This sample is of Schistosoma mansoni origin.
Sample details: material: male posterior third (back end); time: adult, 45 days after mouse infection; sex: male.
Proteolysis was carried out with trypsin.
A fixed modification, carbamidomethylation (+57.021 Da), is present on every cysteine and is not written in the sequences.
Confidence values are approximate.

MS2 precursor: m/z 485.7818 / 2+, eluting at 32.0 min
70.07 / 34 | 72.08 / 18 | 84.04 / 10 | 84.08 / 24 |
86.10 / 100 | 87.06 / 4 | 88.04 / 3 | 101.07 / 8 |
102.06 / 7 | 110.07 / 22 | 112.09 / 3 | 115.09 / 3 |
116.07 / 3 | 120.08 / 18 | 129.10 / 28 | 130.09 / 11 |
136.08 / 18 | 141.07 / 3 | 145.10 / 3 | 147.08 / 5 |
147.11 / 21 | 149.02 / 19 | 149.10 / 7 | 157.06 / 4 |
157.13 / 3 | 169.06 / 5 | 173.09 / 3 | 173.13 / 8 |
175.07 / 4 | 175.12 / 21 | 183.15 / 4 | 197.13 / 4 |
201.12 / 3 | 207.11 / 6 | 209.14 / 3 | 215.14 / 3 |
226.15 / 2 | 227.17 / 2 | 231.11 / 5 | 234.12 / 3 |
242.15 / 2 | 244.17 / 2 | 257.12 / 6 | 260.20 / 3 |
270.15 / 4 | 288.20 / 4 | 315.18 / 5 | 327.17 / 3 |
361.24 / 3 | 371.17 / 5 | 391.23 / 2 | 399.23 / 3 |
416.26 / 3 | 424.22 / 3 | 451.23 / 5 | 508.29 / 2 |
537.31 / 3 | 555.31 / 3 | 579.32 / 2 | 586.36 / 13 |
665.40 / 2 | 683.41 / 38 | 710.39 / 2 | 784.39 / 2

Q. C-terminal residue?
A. K = lysine.

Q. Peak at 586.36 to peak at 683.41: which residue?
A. The gap equals 97.05 and corresponds to proline (P), which has a residue mass of 97.05.

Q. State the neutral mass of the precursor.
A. It comes to 969.549 Da, via (m/z − 1.00728) × 2.

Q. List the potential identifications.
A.
1. SSLPPQTLK (confidence 99%)

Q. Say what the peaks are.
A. 86.10 = immonium L/I | 683.41 = y6 | 70.07 = immonium P | 129.10 = y1-H2O | 84.08 = immonium K-NH3 | 147.11 = y1 | 586.36 = y5 | 130.09 = y1-NH3 | 84.04 = immonium Q-NH3 | 101.07 = immonium Q | 173.13 = internal-SL-CO | 147.08 = a2 | 175.07 = b2 | 270.15 = b3-H2O | 157.06 = b2-H2O | 197.13 = internal-TL-H2O | 424.22 = internal-PPQT | 215.14 = internal-TL | 260.20 = y2 | 201.12 = internal-SL | 327.17 = internal-PQT | 361.24 = y3 | 537.31 = internal-PPQTL | 665.40 = y6-H2O

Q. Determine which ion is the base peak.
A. What appears at m/z 86.10 is immonium L/I, namely the immonium ion of leucine or isoleucine.